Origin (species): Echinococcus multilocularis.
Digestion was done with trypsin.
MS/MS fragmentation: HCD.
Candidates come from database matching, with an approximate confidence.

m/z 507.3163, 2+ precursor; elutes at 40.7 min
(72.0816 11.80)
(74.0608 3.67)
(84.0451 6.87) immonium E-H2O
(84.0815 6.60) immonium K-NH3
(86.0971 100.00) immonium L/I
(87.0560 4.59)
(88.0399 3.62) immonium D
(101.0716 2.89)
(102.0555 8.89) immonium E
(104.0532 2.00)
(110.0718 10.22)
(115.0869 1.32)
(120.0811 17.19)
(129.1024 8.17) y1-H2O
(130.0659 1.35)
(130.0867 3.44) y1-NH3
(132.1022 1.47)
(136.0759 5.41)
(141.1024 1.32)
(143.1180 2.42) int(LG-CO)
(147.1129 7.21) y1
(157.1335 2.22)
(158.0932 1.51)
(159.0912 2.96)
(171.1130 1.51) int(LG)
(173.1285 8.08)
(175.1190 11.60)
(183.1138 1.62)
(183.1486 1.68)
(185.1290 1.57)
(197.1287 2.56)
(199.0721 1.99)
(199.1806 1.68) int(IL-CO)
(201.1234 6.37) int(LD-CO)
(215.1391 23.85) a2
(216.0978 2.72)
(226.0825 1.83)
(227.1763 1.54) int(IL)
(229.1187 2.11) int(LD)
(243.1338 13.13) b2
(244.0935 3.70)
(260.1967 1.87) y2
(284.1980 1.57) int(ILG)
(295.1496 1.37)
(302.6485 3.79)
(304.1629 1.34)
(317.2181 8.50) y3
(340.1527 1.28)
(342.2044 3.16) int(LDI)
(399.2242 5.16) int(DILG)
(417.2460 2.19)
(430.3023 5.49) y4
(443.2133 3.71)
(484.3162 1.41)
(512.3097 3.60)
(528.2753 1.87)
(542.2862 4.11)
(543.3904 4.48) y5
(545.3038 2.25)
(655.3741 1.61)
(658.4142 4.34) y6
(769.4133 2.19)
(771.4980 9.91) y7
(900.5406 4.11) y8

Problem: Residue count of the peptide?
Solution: 9 residues in total.

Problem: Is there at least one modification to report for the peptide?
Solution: Nope.

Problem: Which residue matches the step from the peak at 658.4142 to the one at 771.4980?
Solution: Measured gap 113.0838 versus residue mass 113.0841: a match to leucine or isoleucine (L/I).

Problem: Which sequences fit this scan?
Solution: IELDILGIK
Est. probability: 0.99

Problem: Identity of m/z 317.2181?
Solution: The signal at m/z 317.2181 corresponds to y3, namely the last 3 residues (GIK), charge 1+.